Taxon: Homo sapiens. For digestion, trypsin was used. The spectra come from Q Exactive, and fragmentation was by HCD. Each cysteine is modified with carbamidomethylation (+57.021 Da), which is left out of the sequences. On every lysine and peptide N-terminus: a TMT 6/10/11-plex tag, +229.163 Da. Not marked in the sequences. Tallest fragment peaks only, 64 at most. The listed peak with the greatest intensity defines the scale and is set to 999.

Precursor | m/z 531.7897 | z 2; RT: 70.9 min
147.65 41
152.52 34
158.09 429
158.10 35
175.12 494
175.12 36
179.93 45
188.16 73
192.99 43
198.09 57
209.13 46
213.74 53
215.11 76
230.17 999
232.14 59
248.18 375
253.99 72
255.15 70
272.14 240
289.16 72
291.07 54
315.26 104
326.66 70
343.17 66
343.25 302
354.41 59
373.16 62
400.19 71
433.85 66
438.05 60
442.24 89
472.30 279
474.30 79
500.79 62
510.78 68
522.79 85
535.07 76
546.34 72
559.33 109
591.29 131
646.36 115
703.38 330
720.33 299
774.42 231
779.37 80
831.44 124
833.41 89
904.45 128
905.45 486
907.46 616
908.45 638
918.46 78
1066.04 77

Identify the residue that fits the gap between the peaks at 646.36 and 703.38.
The residue matching the gap of 57.02 is glycine (G), residue mass 57.02.

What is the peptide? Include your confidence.
- LESSGAGGR, 0.99

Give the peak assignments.
intact tag	230.17
y1	175.12
y1-17	158.09
b5	703.38
b1	343.25
y8	720.33
b2	472.30
y3-17	272.14
b6	774.42
y7	591.29
b7	831.44
b4	646.36
b3	559.33
a1	315.26
p-18(2+)	522.79
y2-17	215.11
y3	289.16
y5-17	400.19
y4-17	343.17
y2	232.14